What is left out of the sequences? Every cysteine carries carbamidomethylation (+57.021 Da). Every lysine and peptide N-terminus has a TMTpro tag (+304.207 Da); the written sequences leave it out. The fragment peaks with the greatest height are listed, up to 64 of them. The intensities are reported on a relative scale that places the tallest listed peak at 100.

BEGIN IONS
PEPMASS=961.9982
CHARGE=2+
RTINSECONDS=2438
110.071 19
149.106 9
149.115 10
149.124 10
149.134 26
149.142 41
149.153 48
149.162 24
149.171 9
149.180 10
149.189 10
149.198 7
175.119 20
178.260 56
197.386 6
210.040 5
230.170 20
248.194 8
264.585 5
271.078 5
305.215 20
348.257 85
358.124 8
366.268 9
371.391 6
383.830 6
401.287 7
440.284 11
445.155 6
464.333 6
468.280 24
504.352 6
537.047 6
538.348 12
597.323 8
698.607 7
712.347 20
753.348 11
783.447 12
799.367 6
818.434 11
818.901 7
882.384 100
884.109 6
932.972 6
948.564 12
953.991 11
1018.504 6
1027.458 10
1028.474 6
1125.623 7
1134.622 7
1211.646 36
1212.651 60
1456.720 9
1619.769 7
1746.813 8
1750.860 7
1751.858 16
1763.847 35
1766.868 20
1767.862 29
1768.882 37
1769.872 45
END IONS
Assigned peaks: y1 at 175.119, y3 at 401.287, y4 at 538.348, y7 at 783.447, y11 at 1211.646, b1 at 468.280, b2 at 597.323, b3 at 712.347, b4 at 799.367, b6 at 1027.458, b11-NH3²⁺ at 753.348, a1 at 440.284, Imm-H at 110.071, whole tag at 305.215
Peptide matches: {"YEDSNNLGTSHLLR": "99%"}
Modifications: only the fixed ones; Elemental formula: C76[13C]7H132N22[15N]2O28; Theoretical neutral mass: 1921.9818 Da; Error: +0.0 ppm; Share of listed intensity explained: 19%; Bonds covered: 9 of 13; Protein's organism: Mus musculus; Measured neutral mass: 1921.982 Da

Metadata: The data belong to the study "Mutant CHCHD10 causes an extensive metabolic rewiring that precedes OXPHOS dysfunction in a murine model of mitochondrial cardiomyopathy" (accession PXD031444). The biological source of the sample is Mus musculus. Sample conditions: material: heart. The peptides come from proteins digested with trypsin. Run on Orbitrap Fusion Lumos, fragmented with HCD.